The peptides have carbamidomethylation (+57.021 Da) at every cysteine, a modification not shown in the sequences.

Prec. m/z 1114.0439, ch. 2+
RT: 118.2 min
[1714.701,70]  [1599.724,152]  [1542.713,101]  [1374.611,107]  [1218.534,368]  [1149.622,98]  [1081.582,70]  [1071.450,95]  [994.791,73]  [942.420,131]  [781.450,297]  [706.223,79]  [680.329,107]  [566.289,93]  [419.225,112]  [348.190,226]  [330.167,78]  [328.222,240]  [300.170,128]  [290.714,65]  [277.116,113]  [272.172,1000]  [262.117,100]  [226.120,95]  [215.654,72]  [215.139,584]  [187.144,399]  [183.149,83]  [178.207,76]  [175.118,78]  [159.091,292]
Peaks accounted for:
m/z 159.091: imm. W
m/z 187.144: a2
m/z 215.139: b2
m/z 226.120: int GPA
m/z 262.117: int NF
m/z 272.172: int LW-CO
m/z 277.116: int FE
m/z 300.170: int LW
m/z 328.222: b3
m/z 330.167: y4-H2O
m/z 348.190: y4
m/z 419.225: y5
m/z 566.289: y6
m/z 680.329: y7
m/z 942.420: y9
m/z 1071.450: y10
m/z 1218.534: y11
m/z 1374.611: y13
m/z 1542.713: y15
m/z 1599.724: y16
Proposed sequence: TILWNGPAGVFEFDNFAGGSK 99%
Modified residues: none
Molecular formula: C104H147N25O30
Intensity explained: 81%
Observed mass: 2226.073 Da
Stretches of unproven order: T1-I2, W4-N5, P7-A8, G9-V10, F13-D14, G18-K21

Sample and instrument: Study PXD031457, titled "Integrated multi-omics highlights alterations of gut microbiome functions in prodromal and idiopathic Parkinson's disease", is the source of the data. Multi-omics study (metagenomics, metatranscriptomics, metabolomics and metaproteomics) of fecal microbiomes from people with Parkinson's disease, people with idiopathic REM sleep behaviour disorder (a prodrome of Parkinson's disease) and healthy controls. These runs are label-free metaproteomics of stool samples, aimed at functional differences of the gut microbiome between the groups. Experimental condition: organism: human gut metagenome; material: feces. The protease used was trypsin. Instrument: Q Exactive HF.